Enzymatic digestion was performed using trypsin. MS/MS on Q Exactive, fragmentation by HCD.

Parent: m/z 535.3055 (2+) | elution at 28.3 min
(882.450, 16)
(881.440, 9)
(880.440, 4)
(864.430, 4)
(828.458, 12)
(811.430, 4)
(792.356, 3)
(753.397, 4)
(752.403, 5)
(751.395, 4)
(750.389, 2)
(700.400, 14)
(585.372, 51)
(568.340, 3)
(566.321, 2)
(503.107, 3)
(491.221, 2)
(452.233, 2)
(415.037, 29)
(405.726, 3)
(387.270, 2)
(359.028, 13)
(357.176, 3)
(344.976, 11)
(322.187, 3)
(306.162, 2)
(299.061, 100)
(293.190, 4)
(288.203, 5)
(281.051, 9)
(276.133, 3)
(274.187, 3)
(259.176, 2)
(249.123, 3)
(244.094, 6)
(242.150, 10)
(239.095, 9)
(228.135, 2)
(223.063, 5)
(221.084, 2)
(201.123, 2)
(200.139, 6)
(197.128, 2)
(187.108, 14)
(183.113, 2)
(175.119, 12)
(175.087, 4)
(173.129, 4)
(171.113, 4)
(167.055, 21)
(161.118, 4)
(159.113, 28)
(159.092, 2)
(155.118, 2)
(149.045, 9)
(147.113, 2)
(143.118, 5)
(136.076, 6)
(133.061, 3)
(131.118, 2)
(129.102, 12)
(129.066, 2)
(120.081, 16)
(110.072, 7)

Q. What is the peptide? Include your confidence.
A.
* AGLQDPTLVR 99%

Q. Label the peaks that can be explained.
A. {"b(2)": 129.066, "y(1)": 175.119, "b(3)": 242.150, "y(2)": 274.187, "y(5)²⁺": 293.190, "internal-LQD": 357.176, "y(3)": 387.270, "y(7)-H2O²⁺": 405.726, "y(5)-NH3": 568.340, "y(5)": 585.372, "y(6)": 700.400, "y(7)-NH3": 811.430, "y(7)": 828.458}

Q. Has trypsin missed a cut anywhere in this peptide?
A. No missed cleavages.

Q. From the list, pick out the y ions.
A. y1, y2, y3, y5, y6 and y7.